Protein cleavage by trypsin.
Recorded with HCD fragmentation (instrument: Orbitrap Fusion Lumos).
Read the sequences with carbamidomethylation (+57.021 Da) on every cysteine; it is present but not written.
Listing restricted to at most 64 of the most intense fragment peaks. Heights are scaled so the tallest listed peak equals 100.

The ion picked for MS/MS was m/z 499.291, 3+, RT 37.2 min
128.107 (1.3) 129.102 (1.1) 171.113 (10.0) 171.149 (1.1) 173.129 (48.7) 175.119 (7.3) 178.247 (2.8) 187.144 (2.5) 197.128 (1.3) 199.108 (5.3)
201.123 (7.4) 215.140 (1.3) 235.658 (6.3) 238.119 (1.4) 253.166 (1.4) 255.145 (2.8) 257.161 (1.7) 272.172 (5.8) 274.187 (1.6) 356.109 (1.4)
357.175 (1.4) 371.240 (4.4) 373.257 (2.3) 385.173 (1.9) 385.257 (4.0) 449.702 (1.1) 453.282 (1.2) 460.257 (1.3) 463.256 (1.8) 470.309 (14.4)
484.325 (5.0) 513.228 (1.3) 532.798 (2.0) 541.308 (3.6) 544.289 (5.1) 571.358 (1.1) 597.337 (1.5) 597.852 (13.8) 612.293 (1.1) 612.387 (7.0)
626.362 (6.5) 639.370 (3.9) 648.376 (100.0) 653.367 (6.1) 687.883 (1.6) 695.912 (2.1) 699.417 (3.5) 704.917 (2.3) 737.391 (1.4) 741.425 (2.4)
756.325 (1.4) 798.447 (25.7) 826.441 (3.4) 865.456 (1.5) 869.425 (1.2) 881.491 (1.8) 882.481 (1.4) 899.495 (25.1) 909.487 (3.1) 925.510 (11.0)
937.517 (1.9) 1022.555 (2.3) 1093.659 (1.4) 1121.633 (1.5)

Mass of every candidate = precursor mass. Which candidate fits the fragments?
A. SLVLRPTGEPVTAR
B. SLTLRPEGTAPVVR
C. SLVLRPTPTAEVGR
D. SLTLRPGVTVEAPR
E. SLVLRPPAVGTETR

B (SLTLRPEGTAPVVR). b and y ions matched in the spectrum: 4 for A, 14 for B, 5 for C, 10 for D and 4 for E.

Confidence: 99%
Annotation: y1 +R at 175.119 | y2 +V at 274.187 | y3 +V at 373.257 | y4 +P at 470.309 | y4^2+ at 235.658 | y7 +GTA at 699.417 | y9 +PE at 925.510 | y9^2+ at 463.256 | y10^2+ +R at 541.308 | y11^2+ +L at 597.852 | y12^2+ +T at 648.376 | y13^2+ +L at 704.917 | b2 +SL at 201.123 | b5 +TLR at 571.358 | y2-17 at 257.161 | y4-17 at 453.282 | y10-17^2+ at 532.798 | y12-18^2+ at 639.370 | y13-18^2+ at 695.912 | b9-18 at 937.517 | a2 at 173.129 | LT-28 internal at 187.144 | PV internal at 197.128 | LT internal at 215.140 | TLR internal at 371.240 | PEGT internal at 385.173 | LTLR internal at 484.325